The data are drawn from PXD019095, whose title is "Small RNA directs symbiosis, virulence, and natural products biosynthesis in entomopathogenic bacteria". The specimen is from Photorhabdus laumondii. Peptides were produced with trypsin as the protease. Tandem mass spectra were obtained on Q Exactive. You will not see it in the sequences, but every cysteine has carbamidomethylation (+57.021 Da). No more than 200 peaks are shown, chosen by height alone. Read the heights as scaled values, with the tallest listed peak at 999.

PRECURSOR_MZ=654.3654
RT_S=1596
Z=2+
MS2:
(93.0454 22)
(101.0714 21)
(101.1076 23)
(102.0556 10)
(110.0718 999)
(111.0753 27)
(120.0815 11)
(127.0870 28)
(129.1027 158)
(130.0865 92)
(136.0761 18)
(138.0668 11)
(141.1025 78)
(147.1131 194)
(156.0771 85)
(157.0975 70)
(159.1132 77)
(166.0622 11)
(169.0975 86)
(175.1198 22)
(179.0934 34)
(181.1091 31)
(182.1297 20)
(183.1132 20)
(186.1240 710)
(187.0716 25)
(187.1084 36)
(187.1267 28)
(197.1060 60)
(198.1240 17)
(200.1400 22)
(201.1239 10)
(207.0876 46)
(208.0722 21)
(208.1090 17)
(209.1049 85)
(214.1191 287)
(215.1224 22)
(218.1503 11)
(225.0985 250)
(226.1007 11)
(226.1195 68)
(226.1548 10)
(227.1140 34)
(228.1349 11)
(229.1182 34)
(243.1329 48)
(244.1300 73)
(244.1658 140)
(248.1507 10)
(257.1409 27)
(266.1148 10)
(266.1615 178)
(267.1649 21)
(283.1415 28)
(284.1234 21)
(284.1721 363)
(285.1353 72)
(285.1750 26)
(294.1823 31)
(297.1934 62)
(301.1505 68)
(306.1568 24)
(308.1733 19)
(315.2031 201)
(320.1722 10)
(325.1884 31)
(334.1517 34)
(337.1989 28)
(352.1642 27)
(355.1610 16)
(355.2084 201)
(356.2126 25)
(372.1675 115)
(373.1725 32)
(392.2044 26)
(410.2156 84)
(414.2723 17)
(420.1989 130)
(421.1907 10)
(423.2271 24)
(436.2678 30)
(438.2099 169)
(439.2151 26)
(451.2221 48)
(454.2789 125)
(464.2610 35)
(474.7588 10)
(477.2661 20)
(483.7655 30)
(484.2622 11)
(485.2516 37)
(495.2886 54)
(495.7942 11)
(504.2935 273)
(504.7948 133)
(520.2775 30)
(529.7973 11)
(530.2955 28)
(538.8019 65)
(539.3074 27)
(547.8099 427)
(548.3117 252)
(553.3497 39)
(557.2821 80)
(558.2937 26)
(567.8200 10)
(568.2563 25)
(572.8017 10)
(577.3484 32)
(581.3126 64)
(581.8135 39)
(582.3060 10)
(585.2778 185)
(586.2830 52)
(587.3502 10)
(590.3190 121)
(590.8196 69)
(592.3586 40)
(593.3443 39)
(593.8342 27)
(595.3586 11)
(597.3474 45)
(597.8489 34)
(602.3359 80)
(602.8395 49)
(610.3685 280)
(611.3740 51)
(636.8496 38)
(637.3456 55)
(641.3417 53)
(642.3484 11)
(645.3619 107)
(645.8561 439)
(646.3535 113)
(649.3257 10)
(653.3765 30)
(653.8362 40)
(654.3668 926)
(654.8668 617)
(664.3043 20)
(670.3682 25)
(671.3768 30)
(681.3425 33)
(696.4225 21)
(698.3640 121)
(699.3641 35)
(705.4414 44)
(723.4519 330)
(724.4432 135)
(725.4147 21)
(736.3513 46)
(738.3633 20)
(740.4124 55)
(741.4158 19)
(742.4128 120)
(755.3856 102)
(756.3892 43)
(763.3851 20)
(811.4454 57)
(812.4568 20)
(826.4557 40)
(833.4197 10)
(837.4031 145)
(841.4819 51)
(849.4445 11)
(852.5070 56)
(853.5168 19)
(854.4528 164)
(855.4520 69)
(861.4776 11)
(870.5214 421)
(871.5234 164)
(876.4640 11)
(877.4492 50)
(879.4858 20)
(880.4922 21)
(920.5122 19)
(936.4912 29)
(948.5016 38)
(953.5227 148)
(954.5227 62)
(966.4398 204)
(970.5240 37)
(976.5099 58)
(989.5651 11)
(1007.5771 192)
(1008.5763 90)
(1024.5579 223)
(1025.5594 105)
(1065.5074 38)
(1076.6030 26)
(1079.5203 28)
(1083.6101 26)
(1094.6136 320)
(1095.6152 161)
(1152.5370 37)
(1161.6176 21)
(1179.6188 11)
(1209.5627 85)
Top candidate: NVSHFLGVVAHK
Certainty: 0.99
Modifications: none
Chemical formula: C60H94N18O15
Error: +1.3 ppm
Order taken from the database: none
Interpreted peaks: 147.1131 (y1), 284.1721 (y2), 355.2084 (y3), 454.2789 (y4), 553.3497 (y5), 610.3685 (y6), 723.4519 (y7), 870.5214 (y8), 1007.5771 (y9), 504.2935 (y9^2), 1094.6136 (y10), 547.8099 (y10^2), 597.3474 (y11^2), 214.1191 (b2), 301.1505 (b3), 438.2099 (b4), 585.2778 (b5), 698.3640 (b6), 755.3856 (b7), 854.4528 (b8), 953.5227 (b9), 477.2661 (b9^2), 1024.5579 (b10), 1161.6176 (b11), 581.3126 (b11^2), 129.1027 (y1-18), 130.0865 (y1-17), 266.1615 (y2-18), 337.1989 (y3-18), 436.2678 (y4-18), 593.3443 (y6-17), 1076.6030 (y10-18), 538.8019 (y10-18^2), 283.1415 (b3-18), 284.1234 (b3-17), 420.1989 (b4-18), 568.2563 (b5-17), 681.3425 (b6-17), 738.3633 (b7-17), 936.4912 (b9-17), 572.8017 (b11-17^2), 186.1240 (a2), 410.2156 (a4), 557.2821 (a5), 670.3682 (a6), 826.4557 (a8), 645.3619 (precursor-18^2), 645.8561 (precursor-17^2), 654.3668 (precursor^2), 157.0975 (int. GV), 159.1132 (int. VS-28), 169.0975 (int. VS-18), 181.1091 (int. AH-28), 187.1084 (int. VS), 197.1060 (int. SH-28), 207.0876 (int. SH-18), 209.1049 (int. AH), 225.0985 (int. SH), 257.1409 (int. HF-28), 285.1353 (int. HF), 308.1733 (int. VAH), 372.1675 (int. SHF), 485.2516 (int. SHFL), 101.1076 (immonium K), 110.0718 (immonium H), 120.0815 (immonium F), 111.0753 (immonium H+i), 187.1267 (a2+i), 215.1224 (b2+i), 226.1007 (int. SH+i), 267.1649 (y2-18+i), 285.1750 (y2+i), 356.2126 (y3+i), 373.1725 (int. SHF+i), 439.2151 (b4+i), 504.7948 (y9^2+i), 539.3074 (y10-18^2+i), 548.3117 (y10^2+i), 558.2937 (a5+i), 581.8135 (b11^2+i), 582.3060 (b11^2+2i), 586.2830 (b5+i), 597.8489 (y11^2+i), 611.3740 (y6+i), 646.3535 (precursor-17^2+i), 654.8668 (precursor^2+i), 699.3641 (b6+i), 724.4432 (y7+i), 756.3892 (b7+i), 855.4520 (b8+i), 871.5234 (y8+i), 954.5227 (b9+i), 1008.5763 (y9+i), 1025.5594 (b10+i), 1095.6152 (y10+i)
Probably mixed in: QPIEVAEQVPAK/2 at m/z 654.86, with 218.1503 (y2), 226.1195 (b2), 315.2031 (y3), 414.2723 (y4), 671.3768 (y6), 742.4128 (y7), 841.4819 (y8), 970.5240 (y9), 1083.6101 (y10)